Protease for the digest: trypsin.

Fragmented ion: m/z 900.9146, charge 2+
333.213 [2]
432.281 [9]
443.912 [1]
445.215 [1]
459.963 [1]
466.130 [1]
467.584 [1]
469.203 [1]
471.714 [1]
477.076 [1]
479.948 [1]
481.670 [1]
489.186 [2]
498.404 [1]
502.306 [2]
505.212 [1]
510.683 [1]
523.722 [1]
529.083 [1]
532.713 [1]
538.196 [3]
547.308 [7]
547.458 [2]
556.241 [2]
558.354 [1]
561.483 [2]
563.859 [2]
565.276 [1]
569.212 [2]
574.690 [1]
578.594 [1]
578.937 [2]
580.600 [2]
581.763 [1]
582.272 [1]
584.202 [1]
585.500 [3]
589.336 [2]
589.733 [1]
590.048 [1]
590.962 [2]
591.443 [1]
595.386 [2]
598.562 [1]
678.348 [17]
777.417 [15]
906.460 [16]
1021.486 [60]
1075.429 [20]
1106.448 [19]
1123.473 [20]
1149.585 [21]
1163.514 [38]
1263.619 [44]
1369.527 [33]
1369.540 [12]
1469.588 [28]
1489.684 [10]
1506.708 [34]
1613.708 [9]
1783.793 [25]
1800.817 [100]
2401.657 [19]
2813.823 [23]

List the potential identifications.
YMNENKDEVMDVVSK
Assignment confidence: 0.99

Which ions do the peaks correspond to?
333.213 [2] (y3)
432.281 [9] (y4)
443.912 [1] (none)
445.215 [1] (y8-NH3^2)
459.963 [1] (none)
466.130 [1] (none)
467.584 [1] (none)
469.203 [1] (none)
471.714 [1] (none)
477.076 [1] (none)
479.948 [1] (none)
481.670 [1] (none)
489.186 [2] (none)
498.404 [1] (none)
502.306 [2] (none)
505.212 [1] (none)
510.683 [1] (none)
523.722 [1] (none)
529.083 [1] (none)
532.713 [1] (none)
538.196 [3] (b4)
547.308 [7] (y5)
547.458 [2] (none)
556.241 [2] (none)
558.354 [1] (none)
561.483 [2] (none)
563.859 [2] (none)
565.276 [1] (none)
569.212 [2] (none)
574.690 [1] (none)
578.594 [1] (none)
578.937 [2] (none)
580.600 [2] (none)
581.763 [1] (none)
582.272 [1] (none)
584.202 [1] (none)
585.500 [3] (none)
589.336 [2] (none)
589.733 [1] (none)
590.048 [1] (none)
590.962 [2] (none)
591.443 [1] (none)
595.386 [2] (none)
598.562 [1] (none)
678.348 [17] (y6)
777.417 [15] (y7)
906.460 [16] (y8)
1021.486 [60] (y9)
1075.429 [20] (none)
1106.448 [19] (b9-NH3)
1123.473 [20] (b9)
1149.585 [21] (y10)
1163.514 [38] (none)
1263.619 [44] (y11)
1369.527 [33] (none)
1369.540 [12] (b11)
1469.588 [28] (none)
1489.684 [10] (y13-NH3)
1506.708 [34] (y13)
1613.708 [9] (none)
1783.793 [25] (none)
1800.817 [100] (p)
2401.657 [19] (none)
2813.823 [23] (none)

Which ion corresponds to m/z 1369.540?
The signal at m/z 1369.540 is annotated b11: the first 11 residues (YMNENKDEVMD), charge 1+.